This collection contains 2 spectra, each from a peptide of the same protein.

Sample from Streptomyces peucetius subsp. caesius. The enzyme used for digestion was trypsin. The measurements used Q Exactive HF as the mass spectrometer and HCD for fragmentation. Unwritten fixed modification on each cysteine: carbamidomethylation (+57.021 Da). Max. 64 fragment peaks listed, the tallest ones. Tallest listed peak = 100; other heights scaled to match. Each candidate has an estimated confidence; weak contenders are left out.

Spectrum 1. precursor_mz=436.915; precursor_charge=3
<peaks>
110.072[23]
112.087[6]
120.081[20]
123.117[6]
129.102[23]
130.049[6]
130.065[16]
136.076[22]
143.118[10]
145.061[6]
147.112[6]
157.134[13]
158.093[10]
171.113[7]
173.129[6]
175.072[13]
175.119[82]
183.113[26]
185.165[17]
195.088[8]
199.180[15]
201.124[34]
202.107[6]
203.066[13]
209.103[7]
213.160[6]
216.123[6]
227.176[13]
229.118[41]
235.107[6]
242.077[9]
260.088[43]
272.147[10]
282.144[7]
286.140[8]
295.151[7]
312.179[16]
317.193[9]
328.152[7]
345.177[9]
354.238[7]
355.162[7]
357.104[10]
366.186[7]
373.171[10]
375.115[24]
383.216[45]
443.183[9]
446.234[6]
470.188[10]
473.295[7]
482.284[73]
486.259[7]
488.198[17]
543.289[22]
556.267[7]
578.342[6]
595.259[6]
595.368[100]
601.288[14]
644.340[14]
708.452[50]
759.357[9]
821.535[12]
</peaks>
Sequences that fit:
1. IDSGDLLLVAHR, 99%
Peaks accounted for: 175.12 [y1] | 312.18 [y2] | 383.22 [y3] | 482.28 [y4] | 595.37 [y5] | 708.45 [y6] | 821.54 [y7] | 229.12 [b2] | 373.17 [b4] | 488.20 [b5] | 601.29 [b6] | 158.09 [y1-NH3] | 295.15 [y2-NH3] | 366.19 [y3-NH3] | 578.34 [y5-NH3] | 355.16 [b4-H2O] | 470.19 [b5-H2O] | 201.12 [a2] | 345.18 [a4] | 143.12 [internal VA-CO] | 145.06 [internal SG] | 171.11 [internal VA] | 175.07 [internal DS-CO] | 185.17 [internal LV-CO] | 199.18 [internal LL-CO] | 203.07 [internal DS] | 209.10 [internal AH] | 213.16 [internal LV] | 227.18 [internal LL] | 242.08 [internal DSG-H2O] | 260.09 [internal DSG] | 286.14 [internal GDL] | 375.12 [internal DSGD] | 110.07 [H immonium] | 112.09 [R-NH3 immonium]

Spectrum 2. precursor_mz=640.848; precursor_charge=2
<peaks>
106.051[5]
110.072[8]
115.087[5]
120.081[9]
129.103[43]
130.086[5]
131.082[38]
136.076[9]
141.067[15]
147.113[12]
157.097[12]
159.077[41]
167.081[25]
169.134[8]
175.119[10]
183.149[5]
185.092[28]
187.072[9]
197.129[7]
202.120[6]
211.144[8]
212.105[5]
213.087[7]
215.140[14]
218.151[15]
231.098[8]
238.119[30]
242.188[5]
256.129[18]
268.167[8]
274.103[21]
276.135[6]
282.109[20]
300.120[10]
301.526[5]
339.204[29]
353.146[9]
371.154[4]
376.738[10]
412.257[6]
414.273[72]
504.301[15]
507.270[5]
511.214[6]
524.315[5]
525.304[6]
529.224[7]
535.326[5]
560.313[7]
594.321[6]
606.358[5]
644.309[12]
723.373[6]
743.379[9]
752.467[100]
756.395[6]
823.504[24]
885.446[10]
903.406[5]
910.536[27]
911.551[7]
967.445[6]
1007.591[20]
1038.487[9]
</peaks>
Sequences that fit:
1. SADPSAPLQPVAK, 99%
Peaks accounted for: 147.11 [y1] | 218.15 [y2] | 414.27 [y4] | 752.47 [y7] | 376.74 [y7 2+] | 823.50 [y8] | 412.26 [y8 2+] | 910.54 [y9] | 1007.59 [y10] | 504.30 [y10 2+] | 159.08 [b2] | 274.10 [b3] | 371.15 [b4] | 529.22 [b6] | 129.10 [y1-H2O] | 130.09 [y1-NH3] | 525.30 [y5-NH3] | 141.07 [b2-H2O] | 353.15 [b4-H2O] | 511.21 [b6-H2O] | 131.08 [a2] | 157.10 [internal PS-CO] | 167.08 [internal PS-H2O] | 169.13 [internal PV-CO] | 183.15 [internal PL-CO] | 185.09 [internal PS] | 187.07 [internal AD] | 197.13 [internal PV] | 211.14 [internal PL] | 213.09 [internal DP] | 238.12 [internal PSA-H2O] | 256.13 [internal PSA] | 268.17 [internal PVA] | 282.11 [internal DPS-H2O] | 300.12 [internal DPS] | 339.20 [internal PLQ] | 535.33 [internal PLQPV] | 606.36 [internal PLQPVA]

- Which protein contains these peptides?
  Nicotinate phosphoribosyltransferase (OGH68_13230, A0ABY6I676).

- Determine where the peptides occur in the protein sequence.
  IDSGDLLLVAHR (262-273), SADPSAPLQPVAK (337-349).

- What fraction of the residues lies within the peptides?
  Of 442 residues, they cover 25 (6%).